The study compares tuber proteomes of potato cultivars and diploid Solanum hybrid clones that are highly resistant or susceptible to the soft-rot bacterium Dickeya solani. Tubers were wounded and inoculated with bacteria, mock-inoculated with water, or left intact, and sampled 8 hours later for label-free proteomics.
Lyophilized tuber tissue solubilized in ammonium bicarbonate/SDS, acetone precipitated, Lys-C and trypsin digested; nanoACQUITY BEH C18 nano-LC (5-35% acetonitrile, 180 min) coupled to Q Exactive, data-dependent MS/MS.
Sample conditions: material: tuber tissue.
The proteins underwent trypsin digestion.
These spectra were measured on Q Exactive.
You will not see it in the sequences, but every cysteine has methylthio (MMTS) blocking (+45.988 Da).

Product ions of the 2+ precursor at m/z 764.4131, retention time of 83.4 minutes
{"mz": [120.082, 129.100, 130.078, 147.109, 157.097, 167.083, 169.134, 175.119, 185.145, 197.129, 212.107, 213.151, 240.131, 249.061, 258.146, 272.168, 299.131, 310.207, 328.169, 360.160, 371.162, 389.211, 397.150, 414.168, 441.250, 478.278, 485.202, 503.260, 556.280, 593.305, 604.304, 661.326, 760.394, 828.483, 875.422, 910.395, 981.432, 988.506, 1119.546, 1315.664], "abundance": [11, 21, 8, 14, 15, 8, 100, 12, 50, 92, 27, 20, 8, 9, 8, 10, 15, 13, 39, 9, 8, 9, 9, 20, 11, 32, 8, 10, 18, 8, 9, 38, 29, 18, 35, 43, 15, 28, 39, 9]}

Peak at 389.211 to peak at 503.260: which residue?
Subtraction gives 114.049, which matches the residue mass of asparagine (N) (114.043).

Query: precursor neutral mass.
1526.812 Da, obtained as 2 × (m/z − 1.00728).

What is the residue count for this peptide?
A total of 14 residues.

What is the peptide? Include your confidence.
VLPVMLDVGTNNQK (confident, 99%)

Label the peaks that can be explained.
258.146: y2-NH3
328.169: int. PVM
360.160: int. MLD
389.211: y3
441.250: int. LPVM
503.260: y4
556.280: int. PVMLD
604.304: y5
661.326: y6
760.394: y7
875.422: y8
988.506: y9
1119.546: y10
1315.664: y12

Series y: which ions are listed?
y3, y4, y5, y6, y7, y8, y9, y10 and y12.

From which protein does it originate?
NAD-dependent malic enzyme 59 kDa isoform, mitochondrial (P37225), residues 215 to 228; it is shared, with other genes numbering 2.